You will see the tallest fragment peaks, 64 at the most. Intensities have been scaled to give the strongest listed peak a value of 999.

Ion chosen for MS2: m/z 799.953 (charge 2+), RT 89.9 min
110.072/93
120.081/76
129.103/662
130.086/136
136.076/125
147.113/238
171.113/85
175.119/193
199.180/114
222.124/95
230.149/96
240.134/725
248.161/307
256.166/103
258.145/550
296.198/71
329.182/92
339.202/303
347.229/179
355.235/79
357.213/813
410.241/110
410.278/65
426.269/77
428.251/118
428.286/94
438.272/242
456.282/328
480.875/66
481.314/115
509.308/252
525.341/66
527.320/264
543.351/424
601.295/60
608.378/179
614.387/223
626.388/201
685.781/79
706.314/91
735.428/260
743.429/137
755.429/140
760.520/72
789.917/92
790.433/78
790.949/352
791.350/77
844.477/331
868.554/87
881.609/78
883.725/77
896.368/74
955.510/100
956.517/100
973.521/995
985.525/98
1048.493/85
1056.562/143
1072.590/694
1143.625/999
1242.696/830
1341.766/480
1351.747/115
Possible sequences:
1. EKVVAVETEAPVVTK (0.99)
Theoretical neutral mass: 1597.8927 Da | Intensity explained: 83% | Bond coverage: 13 of 14 | From protein: Aluminum tubes, isoform G (alt, Q960Y8)
Fragment matches: 129.103 = y1-H2O, 130.086 = y1-NH3, 147.113 = y1, 171.113 = VA internal, 230.149 = a2, 240.134 = b2-H2O, 248.161 = y2, 258.145 = b2, 296.198 = PVV internal, 339.202 = b3-H2O, 347.229 = y3, 357.213 = b3, 428.286 = y4-H2O, 438.272 = b4-H2O, 456.282 = b4, 509.308 = b5-H2O, 525.341 = y5-H2O, 527.320 = b5, 543.351 = y5, 608.378 = b6-H2O, 614.387 = y6, 626.388 = b6, 735.428 = y14++, 743.429 = y7, 755.429 = b7, 790.949 = precursor-H2O++, 844.477 = y8, 955.510 = y9-H2O, 956.517 = y9-H2O iso1, 973.521 = y9, 985.525 = b9, 1056.562 = b10, 1072.590 = y10, 1143.625 = y11, 1242.696 = y12, 1341.766 = y13, 1351.747 = b13

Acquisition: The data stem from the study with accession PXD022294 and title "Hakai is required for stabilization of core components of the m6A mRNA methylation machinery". organism=Drosophila melanogaster. The sample: strain: S2R+; material: cells; genotype: control knockdown (lacZ dsRNA). Proteins were subjected to digestion with trypsin. Instrument = Q Exactive Plus; fragmentation = HCD.